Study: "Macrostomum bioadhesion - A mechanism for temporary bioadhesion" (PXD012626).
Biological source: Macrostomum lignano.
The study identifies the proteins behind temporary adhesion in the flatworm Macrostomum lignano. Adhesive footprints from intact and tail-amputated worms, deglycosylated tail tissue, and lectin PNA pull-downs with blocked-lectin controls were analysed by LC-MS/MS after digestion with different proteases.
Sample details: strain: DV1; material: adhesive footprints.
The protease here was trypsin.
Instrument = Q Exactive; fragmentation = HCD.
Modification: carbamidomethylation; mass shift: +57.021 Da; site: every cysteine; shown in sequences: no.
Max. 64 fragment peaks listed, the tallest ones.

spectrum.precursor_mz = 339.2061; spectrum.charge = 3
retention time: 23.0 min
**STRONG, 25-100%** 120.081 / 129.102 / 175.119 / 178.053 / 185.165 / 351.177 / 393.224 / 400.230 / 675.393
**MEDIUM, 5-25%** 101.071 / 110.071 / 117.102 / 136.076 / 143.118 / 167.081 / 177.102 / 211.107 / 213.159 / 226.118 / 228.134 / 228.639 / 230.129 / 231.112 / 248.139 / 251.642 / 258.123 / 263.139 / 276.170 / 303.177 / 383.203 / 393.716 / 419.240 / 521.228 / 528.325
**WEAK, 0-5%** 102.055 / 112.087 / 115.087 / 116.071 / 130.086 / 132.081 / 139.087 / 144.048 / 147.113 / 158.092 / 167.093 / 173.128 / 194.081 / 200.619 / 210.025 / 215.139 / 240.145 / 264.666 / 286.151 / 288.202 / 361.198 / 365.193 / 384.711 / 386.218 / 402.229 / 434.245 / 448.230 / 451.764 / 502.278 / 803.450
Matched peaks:
m/z 400.230: y(3)
m/z 175.119: y(1)
m/z 185.165: a(2)
m/z 675.393: y(5)
m/z 120.081: immonium F
m/z 528.325: y(4)
m/z 393.716: y(6)-NH3(2+)
m/z 228.134: int VQ
m/z 383.203: y(3)-NH3
m/z 101.071: immonium Q
m/z 276.170: int FK
m/z 226.118: int PQ
m/z 303.177: y(2)
m/z 213.159: b(2)
m/z 451.764: y(7)(2+)
m/z 264.666: y(4)(2+)
m/z 158.092: y(1)-NH3
m/z 112.087: immonium R-NH3
m/z 200.619: y(3)(2+)
m/z 286.151: y(2)-NH3
m/z 803.450: y(6)
m/z 402.229: y(6)(2+)
Leading candidate: IVQFKPQR
Match probability: 99%
Modified residues: none
Precursor mass error: -1.0 ppm
Intensity explained: 49%
Bonds covered: 7 of 7
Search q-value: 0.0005
Observed mass: 1014.596 Da
Order taken from the database: none